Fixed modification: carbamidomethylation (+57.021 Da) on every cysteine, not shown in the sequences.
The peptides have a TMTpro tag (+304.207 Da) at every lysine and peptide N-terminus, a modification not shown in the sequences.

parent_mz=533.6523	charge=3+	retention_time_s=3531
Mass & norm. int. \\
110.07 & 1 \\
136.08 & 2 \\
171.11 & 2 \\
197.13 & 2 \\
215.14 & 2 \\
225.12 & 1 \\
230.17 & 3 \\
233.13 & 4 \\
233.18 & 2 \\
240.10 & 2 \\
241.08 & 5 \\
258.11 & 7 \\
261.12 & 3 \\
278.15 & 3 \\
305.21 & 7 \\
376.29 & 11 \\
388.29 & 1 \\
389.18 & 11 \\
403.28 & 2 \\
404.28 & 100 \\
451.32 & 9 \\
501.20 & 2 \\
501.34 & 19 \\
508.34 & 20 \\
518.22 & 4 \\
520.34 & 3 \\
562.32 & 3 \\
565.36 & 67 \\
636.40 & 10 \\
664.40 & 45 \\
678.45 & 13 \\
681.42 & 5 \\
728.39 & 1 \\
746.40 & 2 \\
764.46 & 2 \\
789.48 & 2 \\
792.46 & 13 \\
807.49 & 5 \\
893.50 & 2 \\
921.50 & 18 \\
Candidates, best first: {"VPYQELGGK": "confident"}
Monoisotopic mass: 1597.9325 Da | Precursor error: +1.6 ppm | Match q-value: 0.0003 | Organism: Rattus norvegicus
Fragment assignments:
imm(Y): 136.08
LG internal: 171.11
PY-CO internal: 233.13
QE-H2O internal: 240.10
QE internal: 258.11
PY internal: 261.12
intact tag: 305.21
a1+: 376.29
PYQ internal: 389.18
b1+: 404.28
y1+: 451.32
b2+: 501.34
y2+: 508.34
PYQE internal: 518.22
y3+: 565.36
a3+: 636.40
b3+: 664.40
y4+: 678.45
a4+: 764.46
y5-H2O+: 789.48
b4+: 792.46
y5+: 807.49
a5+: 893.50
b5+: 921.50

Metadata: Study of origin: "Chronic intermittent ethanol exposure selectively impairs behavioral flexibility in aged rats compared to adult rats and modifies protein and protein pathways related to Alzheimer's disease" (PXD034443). Sample: Rattus norvegicus. Sample details: material: hippocampus; time: aged (70 weeks old at start); tmt mix: ethanol gavage and water gavage rats; fraction: 7. enzyme=trypsin. Spectrometer: Q Exactive HF.